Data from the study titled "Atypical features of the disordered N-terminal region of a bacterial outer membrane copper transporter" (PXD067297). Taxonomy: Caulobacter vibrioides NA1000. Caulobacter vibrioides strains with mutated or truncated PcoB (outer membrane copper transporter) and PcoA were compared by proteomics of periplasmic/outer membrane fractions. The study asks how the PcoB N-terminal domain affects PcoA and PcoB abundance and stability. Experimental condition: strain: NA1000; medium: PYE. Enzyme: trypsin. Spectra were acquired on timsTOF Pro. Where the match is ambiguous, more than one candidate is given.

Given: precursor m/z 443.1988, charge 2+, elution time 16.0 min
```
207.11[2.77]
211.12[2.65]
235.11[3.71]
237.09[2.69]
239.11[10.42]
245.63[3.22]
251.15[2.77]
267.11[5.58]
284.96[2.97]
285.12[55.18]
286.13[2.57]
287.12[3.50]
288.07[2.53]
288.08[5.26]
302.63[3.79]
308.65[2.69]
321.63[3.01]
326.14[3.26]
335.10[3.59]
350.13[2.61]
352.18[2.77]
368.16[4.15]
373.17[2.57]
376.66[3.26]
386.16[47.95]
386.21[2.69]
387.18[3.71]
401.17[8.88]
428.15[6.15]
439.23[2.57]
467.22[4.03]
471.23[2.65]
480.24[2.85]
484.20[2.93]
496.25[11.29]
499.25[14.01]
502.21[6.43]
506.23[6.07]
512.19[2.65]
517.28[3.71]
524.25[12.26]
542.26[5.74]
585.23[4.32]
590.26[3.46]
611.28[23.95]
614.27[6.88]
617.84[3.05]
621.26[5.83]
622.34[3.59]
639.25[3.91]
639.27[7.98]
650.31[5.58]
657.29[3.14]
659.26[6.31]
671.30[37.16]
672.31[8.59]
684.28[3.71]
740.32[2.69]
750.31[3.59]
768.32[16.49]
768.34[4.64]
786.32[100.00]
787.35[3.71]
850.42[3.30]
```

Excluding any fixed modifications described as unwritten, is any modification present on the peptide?
The answer is no.

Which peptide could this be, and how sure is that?
VDGDITHE
P(correct): 99%
Runners-up: none

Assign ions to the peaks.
{"285.12": "y2 +HE", "386.16": "y3 +T", "499.25": "y4 +I", "614.27": "y5 +D", "671.30": "y6 +G", "786.32": "y7 +D", "267.11": "y2-H2O", "368.16": "y3-H2O", "768.32": "y7-H2O", "211.12": "TH-CO internal", "239.11": "TH internal", "288.08": "DGD internal", "401.17": "DGDI internal", "467.22": "DITH internal"}

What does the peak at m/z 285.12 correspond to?
The signal at m/z 285.12 corresponds to y2, namely the last 2 residues (HE), charge 1+.

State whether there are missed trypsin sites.
No site was missed.